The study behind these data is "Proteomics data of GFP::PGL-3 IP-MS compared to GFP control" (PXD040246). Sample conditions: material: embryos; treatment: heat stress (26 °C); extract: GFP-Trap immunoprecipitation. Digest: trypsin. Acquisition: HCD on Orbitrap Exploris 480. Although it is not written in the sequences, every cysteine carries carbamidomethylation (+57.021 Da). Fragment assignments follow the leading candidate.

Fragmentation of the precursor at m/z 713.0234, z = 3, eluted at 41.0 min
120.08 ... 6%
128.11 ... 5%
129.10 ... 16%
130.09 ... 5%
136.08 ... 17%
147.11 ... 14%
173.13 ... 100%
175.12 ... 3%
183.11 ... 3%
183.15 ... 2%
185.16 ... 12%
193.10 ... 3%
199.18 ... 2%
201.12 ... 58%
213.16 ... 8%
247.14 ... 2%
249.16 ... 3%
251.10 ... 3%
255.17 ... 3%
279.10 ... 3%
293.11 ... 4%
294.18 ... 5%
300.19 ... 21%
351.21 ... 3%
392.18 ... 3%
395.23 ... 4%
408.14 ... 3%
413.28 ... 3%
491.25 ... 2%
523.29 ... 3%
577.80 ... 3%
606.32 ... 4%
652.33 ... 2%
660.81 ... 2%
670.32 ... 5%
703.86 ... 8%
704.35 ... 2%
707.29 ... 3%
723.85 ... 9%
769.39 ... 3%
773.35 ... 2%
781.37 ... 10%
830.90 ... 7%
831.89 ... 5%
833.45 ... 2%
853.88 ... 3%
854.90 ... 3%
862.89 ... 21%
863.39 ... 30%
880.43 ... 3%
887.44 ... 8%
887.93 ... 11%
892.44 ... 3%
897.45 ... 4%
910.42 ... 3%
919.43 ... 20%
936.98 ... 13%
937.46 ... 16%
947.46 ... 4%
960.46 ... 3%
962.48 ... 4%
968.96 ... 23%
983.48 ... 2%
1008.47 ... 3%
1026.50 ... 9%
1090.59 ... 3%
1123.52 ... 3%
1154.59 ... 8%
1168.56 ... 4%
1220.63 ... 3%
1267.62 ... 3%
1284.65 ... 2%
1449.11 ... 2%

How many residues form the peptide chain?
Length: 17 residues.

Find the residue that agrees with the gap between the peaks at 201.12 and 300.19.
The two peaks differ by 99.07; this matches valine (V), residue mass 99.07.

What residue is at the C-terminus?
Lysine (K).

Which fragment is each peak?
y1 +K: 147.11
y2 +F: 294.18
y3 +T: 395.23
y4 +Q: 523.29
y5 +M[Oxidation]: 670.32
y6 +V: 769.39
y7 +Q: 897.45
y8 +E: 1026.50
y9 +K: 1154.59
y9 2+: 577.80
y11 2+ +YE: 723.85
y12 2+ +D: 781.37
y13 2+ +Y: 862.89
y14 2+ +L: 919.43
y15 2+ +V: 968.96
b2 +TV: 201.12
b3 +V: 300.19
b4 +L: 413.28
b8: 983.48
y1-H2O: 129.10
y1-NH3: 130.09
y5-CH4SO: 606.32
y7-CH4SO: 833.45
y7-NH3: 880.43
y8-H2O: 1008.47
y9-CH4SO: 1090.59
y13-CH4SO 2+: 830.90
y13-H2O 2+: 853.88
y14-CH4SO 2+: 887.44
y14-H2O 2+: 910.42
y15-NH3 2+: 960.46
b2-H2O: 183.11
b14-NH3 2+: 863.39
a2: 173.13
internal VL-CO: 185.16
internal VL: 213.16
internal YD-CO: 251.10
internal YD: 279.10
internal YE: 293.11
internal LYD: 392.18
internal DYE: 408.14
internal VLYD: 491.25
Imm-F: 120.08
Imm-Y: 136.08
y14-CH4SO 2+ M+1: 887.93

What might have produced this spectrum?
#1 TVVLYDYEKEQVM[Oxidation]QTFK: 99%

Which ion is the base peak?
m/z 173.13 is assigned as a2, that is, the first 2 residues (TV), charge 1+, minus CO.